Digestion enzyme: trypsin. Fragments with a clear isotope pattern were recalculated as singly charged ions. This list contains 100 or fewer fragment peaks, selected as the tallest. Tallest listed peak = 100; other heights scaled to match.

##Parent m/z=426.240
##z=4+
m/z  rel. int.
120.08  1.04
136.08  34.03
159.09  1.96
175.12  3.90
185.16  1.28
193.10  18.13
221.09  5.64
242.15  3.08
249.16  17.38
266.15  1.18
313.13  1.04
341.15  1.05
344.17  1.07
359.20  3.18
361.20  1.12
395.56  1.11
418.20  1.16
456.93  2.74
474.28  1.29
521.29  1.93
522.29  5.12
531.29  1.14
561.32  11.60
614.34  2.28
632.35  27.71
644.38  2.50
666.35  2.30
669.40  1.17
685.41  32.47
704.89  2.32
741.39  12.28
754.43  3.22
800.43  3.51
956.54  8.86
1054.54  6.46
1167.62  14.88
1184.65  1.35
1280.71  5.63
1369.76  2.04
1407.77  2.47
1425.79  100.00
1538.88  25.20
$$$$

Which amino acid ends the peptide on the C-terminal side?
Arginine, i.e. R.

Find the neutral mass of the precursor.
It is 1700.931 Da, since (m/z − 1.00728) × 4 gives that value.

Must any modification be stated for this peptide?
Yes. Modification list: deamidation on N9.

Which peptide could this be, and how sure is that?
{"YIGAILDRN[Deamidated]GLRPSR": "98%"}

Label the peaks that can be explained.
Imm-Y 136.08 | y1 175.12 | IGA internal 242.15 | a2 249.16 | y3 359.20 | y10+++ 395.56 | y12+++ 456.93 | y6 685.41 | y13-NH3++ 704.89 | y7 800.43 | y8 956.54 | y9-NH3 1054.54 | y10-NH3 1167.62 | y10 1184.65 | y11-NH3 1280.71 | y13-H2O 1407.77 | y13 1425.79 | y14 1538.88

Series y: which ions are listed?
y1, y3, y6, y7, y8, y10, y12, y13 and y14.

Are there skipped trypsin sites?
Uncut after R8; total 1.